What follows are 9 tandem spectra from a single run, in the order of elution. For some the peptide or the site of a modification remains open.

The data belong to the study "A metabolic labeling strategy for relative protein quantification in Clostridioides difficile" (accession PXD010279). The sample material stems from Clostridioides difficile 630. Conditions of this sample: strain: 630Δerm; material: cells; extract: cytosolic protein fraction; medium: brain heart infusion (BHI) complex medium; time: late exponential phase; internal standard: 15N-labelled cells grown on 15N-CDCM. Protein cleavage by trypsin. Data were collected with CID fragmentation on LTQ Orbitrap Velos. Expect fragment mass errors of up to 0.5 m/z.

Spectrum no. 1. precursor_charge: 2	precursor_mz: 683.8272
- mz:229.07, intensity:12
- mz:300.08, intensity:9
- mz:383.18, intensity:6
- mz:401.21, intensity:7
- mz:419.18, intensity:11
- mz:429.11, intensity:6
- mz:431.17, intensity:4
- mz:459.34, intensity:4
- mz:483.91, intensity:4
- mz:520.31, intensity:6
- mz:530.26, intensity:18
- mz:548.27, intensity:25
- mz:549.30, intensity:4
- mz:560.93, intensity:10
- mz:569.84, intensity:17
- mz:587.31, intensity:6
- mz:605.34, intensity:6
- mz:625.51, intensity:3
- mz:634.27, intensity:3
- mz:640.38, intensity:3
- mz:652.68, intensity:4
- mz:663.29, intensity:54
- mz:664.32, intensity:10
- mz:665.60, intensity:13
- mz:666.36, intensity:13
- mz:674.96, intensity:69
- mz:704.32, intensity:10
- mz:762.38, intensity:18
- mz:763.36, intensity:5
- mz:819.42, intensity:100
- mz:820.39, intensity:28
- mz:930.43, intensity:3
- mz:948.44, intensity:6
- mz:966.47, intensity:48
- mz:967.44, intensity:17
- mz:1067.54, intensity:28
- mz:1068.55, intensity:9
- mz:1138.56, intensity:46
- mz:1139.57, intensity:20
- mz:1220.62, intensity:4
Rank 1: unknown
Neutral mass: 1365.640 Da

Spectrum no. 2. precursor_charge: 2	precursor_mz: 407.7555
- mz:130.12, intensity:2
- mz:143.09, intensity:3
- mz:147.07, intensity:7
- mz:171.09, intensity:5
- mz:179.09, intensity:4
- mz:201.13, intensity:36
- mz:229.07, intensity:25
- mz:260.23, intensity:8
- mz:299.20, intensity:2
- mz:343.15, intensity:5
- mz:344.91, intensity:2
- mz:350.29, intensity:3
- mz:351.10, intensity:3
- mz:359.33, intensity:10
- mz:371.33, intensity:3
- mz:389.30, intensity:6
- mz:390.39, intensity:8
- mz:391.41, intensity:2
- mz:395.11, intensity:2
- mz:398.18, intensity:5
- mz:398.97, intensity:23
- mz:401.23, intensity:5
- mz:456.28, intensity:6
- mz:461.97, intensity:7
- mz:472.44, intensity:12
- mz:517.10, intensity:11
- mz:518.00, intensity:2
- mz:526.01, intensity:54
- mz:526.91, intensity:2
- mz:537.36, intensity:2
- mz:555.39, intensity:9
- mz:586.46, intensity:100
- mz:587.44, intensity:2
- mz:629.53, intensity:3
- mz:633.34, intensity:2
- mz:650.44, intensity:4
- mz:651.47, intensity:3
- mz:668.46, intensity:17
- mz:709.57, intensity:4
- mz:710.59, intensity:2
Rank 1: DLNIVIK
Confidence in the match: probable
Neutral mass: 813.496 Da
Ions assigned: y1 (147.07), y2 (260.23), y3 (359.33), y4 (472.44), y5 (586.46), y6++ (350.29), b2 (229.07), b3 (343.15), b4 (456.28), b5 (555.39), b6 (668.46), y1-NH3 (130.12), b5-H2O (537.36), b6-H2O (650.44), a2 (201.13), prec-H2O++ (398.97), y5 isotope (587.44)

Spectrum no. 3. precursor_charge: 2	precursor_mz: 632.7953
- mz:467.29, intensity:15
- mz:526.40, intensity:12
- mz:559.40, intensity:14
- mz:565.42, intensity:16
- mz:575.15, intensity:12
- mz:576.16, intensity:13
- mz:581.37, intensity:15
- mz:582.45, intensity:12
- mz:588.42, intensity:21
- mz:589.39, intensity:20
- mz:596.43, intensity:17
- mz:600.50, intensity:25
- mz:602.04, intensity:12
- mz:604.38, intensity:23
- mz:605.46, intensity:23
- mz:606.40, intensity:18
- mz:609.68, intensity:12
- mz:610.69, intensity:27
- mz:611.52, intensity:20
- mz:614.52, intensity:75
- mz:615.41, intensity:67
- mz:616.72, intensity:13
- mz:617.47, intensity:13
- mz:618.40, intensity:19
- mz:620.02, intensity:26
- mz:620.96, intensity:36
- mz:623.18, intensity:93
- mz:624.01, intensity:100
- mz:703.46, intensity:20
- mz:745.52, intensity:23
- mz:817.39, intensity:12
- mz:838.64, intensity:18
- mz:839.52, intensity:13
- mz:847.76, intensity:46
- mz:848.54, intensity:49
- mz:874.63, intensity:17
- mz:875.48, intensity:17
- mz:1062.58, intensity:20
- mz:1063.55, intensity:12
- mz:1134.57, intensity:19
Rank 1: unassigned
Neutral mass: 1263.576 Da

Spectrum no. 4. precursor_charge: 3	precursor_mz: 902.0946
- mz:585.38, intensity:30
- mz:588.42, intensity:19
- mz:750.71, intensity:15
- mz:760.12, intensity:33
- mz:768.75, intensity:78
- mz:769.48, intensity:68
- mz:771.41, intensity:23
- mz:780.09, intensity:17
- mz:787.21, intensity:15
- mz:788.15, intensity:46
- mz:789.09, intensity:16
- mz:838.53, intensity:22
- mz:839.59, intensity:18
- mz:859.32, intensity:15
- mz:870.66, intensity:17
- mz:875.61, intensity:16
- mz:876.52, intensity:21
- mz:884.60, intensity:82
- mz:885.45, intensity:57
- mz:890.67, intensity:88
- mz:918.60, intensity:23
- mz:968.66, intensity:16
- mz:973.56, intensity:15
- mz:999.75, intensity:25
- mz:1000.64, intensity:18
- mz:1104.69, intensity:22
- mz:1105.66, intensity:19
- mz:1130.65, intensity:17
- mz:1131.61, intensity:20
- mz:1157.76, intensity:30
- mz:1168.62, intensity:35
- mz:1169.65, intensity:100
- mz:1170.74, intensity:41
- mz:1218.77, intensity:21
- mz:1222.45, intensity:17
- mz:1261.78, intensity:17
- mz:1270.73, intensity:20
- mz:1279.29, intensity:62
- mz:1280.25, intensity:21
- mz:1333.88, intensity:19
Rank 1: unidentified
Neutral mass: 2703.262 Da

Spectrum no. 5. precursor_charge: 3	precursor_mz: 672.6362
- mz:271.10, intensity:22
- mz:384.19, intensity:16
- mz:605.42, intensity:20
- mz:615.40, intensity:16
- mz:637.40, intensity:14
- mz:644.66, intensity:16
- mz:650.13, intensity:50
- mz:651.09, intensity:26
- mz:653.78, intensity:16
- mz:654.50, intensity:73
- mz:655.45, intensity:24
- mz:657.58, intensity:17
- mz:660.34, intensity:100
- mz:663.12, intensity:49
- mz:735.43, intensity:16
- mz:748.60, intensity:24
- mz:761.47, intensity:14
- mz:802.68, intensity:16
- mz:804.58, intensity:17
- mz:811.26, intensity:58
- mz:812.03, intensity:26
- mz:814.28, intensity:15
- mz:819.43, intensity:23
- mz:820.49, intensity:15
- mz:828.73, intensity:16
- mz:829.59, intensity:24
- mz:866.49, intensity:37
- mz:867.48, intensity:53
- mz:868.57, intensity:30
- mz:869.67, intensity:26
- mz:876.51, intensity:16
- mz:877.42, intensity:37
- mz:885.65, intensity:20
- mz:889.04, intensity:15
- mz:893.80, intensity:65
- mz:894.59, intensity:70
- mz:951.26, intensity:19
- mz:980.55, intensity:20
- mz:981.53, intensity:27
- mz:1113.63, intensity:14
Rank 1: no reliable match
Neutral mass: 2014.887 Da

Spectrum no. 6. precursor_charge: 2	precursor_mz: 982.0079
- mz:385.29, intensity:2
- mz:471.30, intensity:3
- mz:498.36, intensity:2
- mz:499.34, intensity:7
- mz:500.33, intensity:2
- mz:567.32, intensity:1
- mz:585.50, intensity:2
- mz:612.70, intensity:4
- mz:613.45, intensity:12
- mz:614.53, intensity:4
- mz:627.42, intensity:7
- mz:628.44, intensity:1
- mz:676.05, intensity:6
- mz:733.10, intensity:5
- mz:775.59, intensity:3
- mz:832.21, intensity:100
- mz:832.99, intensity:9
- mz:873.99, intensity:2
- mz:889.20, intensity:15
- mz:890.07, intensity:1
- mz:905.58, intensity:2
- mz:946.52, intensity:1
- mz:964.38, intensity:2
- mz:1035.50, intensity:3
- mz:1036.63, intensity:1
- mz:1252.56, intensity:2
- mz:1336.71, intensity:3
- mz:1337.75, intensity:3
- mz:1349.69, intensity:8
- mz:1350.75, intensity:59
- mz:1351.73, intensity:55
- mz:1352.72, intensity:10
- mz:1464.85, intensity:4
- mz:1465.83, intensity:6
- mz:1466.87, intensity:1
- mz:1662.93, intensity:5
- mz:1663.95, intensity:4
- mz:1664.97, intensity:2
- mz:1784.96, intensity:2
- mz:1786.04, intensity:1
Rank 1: unassigned
Neutral mass: 1962.001 Da

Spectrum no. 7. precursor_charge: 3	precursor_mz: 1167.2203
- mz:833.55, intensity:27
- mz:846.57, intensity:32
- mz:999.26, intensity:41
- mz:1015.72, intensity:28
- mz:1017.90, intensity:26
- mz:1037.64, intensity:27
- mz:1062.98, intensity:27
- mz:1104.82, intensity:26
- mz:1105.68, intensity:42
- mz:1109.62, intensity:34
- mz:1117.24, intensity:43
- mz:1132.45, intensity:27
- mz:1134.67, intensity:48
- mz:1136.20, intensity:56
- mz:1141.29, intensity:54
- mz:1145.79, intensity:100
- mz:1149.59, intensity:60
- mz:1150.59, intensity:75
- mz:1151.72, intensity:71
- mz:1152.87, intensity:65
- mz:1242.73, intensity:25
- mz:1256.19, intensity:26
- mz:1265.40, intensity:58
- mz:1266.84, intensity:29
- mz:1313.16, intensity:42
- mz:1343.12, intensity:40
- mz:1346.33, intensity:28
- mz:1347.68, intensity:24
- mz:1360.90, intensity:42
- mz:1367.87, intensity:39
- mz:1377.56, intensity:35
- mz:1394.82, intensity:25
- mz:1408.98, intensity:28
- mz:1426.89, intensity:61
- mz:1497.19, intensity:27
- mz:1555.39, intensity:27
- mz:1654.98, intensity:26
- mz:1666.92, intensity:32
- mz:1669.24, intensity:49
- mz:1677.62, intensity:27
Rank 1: no confident match
Neutral mass: 3498.639 Da

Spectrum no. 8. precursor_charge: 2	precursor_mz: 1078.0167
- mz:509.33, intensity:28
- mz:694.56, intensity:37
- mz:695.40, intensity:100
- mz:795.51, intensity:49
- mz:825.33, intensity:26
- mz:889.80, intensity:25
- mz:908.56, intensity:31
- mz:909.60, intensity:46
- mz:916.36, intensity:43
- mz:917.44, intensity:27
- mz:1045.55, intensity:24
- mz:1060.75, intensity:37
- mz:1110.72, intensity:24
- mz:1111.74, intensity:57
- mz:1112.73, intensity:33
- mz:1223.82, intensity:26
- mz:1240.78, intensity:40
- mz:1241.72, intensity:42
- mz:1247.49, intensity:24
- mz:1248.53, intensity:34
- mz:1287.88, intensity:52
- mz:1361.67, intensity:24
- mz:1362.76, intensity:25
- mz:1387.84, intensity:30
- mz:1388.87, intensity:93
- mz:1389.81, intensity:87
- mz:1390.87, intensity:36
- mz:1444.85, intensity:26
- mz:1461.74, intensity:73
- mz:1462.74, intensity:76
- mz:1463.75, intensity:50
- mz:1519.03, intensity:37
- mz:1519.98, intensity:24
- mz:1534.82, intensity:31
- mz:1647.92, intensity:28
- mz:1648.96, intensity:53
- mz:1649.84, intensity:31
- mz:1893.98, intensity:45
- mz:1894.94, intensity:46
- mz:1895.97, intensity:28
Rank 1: not identified
Neutral mass: 2154.019 Da

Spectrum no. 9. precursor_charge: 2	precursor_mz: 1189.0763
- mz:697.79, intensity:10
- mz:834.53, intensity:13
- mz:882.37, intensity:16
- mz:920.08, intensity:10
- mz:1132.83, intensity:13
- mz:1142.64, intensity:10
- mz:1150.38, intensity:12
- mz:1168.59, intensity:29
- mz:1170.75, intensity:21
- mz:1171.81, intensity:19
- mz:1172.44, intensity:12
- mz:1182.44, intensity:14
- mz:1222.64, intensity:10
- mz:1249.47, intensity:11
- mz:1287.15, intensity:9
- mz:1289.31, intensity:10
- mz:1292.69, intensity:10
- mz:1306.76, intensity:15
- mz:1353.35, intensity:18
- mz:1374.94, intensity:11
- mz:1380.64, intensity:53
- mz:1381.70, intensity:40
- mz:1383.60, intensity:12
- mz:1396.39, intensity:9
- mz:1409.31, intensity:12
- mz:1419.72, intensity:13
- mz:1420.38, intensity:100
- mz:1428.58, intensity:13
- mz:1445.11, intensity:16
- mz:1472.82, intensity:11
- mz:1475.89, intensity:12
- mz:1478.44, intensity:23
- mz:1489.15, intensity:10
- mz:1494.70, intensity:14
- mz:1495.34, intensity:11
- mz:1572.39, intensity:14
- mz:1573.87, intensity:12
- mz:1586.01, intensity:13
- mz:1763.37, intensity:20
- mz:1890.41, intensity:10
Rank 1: no peptide assigned
Neutral mass: 2376.138 Da